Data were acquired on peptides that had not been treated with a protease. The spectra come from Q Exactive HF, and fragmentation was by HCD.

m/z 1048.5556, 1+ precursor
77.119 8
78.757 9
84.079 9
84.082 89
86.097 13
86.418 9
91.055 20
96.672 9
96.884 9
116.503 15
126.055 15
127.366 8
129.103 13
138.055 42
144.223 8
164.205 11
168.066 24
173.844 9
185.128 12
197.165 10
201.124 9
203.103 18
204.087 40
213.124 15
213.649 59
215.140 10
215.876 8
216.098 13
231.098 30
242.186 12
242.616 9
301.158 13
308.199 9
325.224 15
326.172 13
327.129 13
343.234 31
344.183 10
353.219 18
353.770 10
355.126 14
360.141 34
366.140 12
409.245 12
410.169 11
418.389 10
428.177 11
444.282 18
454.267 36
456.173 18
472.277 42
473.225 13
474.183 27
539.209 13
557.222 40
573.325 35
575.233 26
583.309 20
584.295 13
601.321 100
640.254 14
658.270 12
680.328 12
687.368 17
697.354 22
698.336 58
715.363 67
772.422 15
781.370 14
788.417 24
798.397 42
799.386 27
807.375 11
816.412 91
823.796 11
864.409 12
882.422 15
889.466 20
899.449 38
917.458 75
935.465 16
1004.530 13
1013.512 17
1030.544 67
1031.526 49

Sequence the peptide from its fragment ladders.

The neutral mass calculated from the precursor m/z 1048.5556 and charge 1+ is 1047.548 Da.

The b series is read from the N-terminus and starts from a proton (1.007):
b2 242.186: +241.179 = a gap consistent with K + L/I
b3 343.234: +101.048 = T
b4 472.277: +129.043 = E
b5 601.321: +129.044 = E
b6 715.363: +114.042 = N
b7 816.412: +101.049 = T
b8 917.458: +101.046 = T
MH+ less water exceeds the last b ion by 113.09, corresponding to L/I

That gives <gap 241.179>TEENTTL; these steps do not settle the rest. L is written for L/I.

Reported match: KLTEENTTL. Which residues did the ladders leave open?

The gap of 241.179 is KL, calculated 241.179.
The peptide's calculated mass is 1047.545 Da.

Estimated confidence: firm
Peak labels:
y7	807.375
b2	242.186
b3	343.234
b4	472.277
b5	601.321
b6	715.363
b7	816.412
b8	917.458
y2-18	215.140
b4-18	454.267
b5-18	583.309
b5-17	584.295
b6-18	697.354
b6-17	698.336
b7-18	798.397
b7-17	799.386
b8-18	899.449
a4	444.282
a5	573.325
a6	687.368
a7	788.417
a8	889.466
prec-18	1030.544
prec-17	1031.526
internal-TT	203.103
internal-NT	216.098
internal-TE	231.098
internal-LTE-18	326.172
internal-LTE	344.183
internal-TEE	360.141
internal-LTEE	473.225
internal-TEEN	474.183
imm. K-17	84.082
imm. L/I	86.097